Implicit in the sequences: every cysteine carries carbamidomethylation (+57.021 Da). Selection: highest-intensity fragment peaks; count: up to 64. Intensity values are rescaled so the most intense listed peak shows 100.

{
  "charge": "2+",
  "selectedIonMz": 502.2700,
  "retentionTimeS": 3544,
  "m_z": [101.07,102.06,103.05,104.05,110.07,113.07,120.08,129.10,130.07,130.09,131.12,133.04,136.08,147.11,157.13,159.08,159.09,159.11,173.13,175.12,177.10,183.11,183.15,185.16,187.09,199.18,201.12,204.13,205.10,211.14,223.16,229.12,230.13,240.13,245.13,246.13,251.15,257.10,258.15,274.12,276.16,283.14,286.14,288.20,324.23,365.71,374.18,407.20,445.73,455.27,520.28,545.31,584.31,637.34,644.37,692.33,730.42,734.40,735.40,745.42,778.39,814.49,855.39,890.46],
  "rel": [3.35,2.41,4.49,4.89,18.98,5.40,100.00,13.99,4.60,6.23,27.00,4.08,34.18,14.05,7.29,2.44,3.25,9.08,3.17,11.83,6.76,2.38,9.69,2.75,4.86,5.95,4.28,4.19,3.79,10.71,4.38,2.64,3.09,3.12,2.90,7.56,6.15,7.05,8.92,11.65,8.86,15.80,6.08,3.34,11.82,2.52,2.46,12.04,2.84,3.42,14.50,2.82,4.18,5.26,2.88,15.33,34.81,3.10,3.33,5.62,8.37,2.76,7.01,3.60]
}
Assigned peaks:
* 730.42 = y6
* 520.28 = y4
* 147.11 = y1
* 129.10 = y1-H2O
* 407.20 = y3
* 324.23 = internal PIL
* 274.12 = b2
* 258.15 = y2-H2O
* 276.16 = y2
* 246.13 = a2
* 130.09 = y1-NH3
* 104.05 = imm M
* 584.31 = internal PILME
* 133.04 = imm C(cam)
* 890.46 = y7
* 455.27 = internal PILM
* 445.73 = y7(2+)
* 365.71 = y6(2+)
* 374.18 = internal LME
* 102.06 = imm E
Plausible peptides:
- ICPILMEK (confidence 99%)
Calculated monoisotopic mass: 1002.5242 Da | Share of listed intensity explained: 30% | Bond coverage: 6 of 7 | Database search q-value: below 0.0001 | From protein: Deoxyribonuclease gamma (DNASE1L3, Q13609) | Position in protein: 67-74

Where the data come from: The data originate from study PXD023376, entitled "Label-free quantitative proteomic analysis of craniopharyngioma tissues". Source organism: Homo sapiens. The protease here was trypsin. For these measurements the instrument was Q Exactive Plus and fragmentation was done by HCD.